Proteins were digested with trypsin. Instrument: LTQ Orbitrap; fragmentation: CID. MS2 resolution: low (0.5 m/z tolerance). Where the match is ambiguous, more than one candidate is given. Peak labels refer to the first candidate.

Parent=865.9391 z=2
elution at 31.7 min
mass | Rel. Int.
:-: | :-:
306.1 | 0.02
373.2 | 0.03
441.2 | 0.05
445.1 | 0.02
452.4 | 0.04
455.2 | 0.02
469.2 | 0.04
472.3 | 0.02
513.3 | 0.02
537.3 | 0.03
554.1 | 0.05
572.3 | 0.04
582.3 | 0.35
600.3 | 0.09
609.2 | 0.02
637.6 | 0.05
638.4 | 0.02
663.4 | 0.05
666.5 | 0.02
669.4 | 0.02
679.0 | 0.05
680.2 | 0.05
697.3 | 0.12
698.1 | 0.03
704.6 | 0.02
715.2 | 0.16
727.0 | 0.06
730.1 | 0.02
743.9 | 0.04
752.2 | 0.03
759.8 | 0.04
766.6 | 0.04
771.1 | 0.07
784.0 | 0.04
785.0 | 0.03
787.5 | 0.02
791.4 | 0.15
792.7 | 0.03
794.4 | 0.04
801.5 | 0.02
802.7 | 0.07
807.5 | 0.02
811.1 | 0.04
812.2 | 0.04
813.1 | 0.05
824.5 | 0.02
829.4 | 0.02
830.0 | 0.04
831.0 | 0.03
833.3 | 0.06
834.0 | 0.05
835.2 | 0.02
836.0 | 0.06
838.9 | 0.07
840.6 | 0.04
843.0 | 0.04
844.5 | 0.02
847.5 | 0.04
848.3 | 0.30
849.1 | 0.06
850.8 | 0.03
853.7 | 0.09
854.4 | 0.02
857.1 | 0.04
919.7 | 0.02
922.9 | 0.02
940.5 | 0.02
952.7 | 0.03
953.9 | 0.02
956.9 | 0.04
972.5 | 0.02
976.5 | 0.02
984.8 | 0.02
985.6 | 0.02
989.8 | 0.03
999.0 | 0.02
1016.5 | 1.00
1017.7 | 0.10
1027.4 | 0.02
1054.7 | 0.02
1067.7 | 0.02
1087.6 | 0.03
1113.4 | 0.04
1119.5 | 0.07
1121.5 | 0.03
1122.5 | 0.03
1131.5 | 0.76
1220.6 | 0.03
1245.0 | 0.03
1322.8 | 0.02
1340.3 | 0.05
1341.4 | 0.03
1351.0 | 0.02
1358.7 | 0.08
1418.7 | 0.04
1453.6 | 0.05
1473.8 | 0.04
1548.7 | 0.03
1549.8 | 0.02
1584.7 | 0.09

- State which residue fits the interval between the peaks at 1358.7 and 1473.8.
  Spacing 115.1 -> aspartate (D), residue mass 115.0.

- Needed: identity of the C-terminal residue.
  Lysine, K.

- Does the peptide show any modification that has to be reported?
  Yes, the peptide has oxidation on M11.

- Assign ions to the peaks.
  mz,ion
791.4,y7
1016.5,y10 +PGA
1131.5,y11 +D
1358.7,y13 +NI
1473.8,y14 +D
600.3,b5
715.2,b6 +D
1027.4,b10
1584.7,b15
844.5,y8-H2O
469.2,b4-H2O
582.3,b5-H2O
697.3,b6-H2O
794.4,b7-H2O
1453.6,b14-H2O
572.3,a5
1017.7,y10 isotope

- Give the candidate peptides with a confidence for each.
  1. EQDNIDPGASM(ox)LALIK (firm)

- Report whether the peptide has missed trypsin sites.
  Missed cleavages: none.

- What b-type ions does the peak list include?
  b5, b6, b10 and b15.

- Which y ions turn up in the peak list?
  y7, y10, y11, y13 and y14.